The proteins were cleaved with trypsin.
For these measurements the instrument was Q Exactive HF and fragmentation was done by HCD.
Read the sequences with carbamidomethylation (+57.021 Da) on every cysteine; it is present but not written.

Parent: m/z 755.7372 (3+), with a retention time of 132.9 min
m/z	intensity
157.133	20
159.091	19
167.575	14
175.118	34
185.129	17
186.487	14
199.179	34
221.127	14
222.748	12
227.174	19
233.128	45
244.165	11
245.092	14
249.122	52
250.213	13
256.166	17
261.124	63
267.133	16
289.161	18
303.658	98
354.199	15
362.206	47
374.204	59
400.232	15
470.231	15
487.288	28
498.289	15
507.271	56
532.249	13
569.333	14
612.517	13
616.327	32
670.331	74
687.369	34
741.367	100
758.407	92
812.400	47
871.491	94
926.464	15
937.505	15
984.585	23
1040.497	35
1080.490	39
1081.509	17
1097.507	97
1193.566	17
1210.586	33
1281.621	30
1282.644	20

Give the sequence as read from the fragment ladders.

For the precursor at m/z 755.7372 in charge state 3+, the neutral mass is 2264.190 Da.

y ions, from the C-terminus, starting at water plus a proton (19.018):
y1 175.118: +156.100 = R
y2 289.161: +114.043 = N
y4 507.271: +218.110 = a gap (could be A + F, in either order)
y5 670.331: +163.060 = Y
y6 741.367: +71.036 = A
y7 812.400: +71.033 = A
y9 1040.497: +228.097 = a gap (could be D + L/I, or E + V, or M + P, or N + N, in either order)
y10 1097.507: +57.010 = G
y11 1210.586: +113.079 = L/I
y12 1281.621: +71.035 = A
Delta mass, final y ion to intact peptide (MH+): 983.58 = residues not identified by this step

b ladder, starting at 1.007 for a proton, read from the N-terminus:
b2 261.124: +260.117 = a gap (could be L/I + M(+15.99), or P + Y, in either order)
b3 374.204: +113.080 = L/I
b4 487.288: +113.084 = L/I
b5 616.327: +129.039 = E
b6 687.369: +71.042 = A
b7 758.407: +71.038 = A
b8 871.491: +113.084 = L/I
b9 984.585: +113.094 = L/I

Sequence with mass gaps: <260.117>LLEAALLALG<228.097>AAY<218.110>NR. Any L could be I.

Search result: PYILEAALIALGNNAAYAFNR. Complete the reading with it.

PY accounts for the 260.117 gap (calc. 260.116).
NN accounts for the 228.097 gap (calc. 228.086).
AF accounts for the 218.110 gap (calc. 218.106).
The peptide's calculated mass is 2264.195 Da.

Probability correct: 99%
Peaks accounted for: y1 (175.118), y2 (289.161), y4 (507.271), y5 (670.331), y6 (741.367), y7 (812.400), y8 (926.464), y9 (1040.497), y10 (1097.507), y11 (1210.586), y12 (1281.621), b2 (261.124), b3 (374.204), b4 (487.288), b5 (616.327), b6 (687.369), b7 (758.407), b8 (871.491), b9 (984.585), y10-NH3 (1080.490), y11-NH3 (1193.566), y18-H2O^2+ (937.505), a2 (233.128), AL-CO internal (157.133), AL internal (185.129), IL-CO internal (199.179), IL internal (227.174), AAL internal (256.166)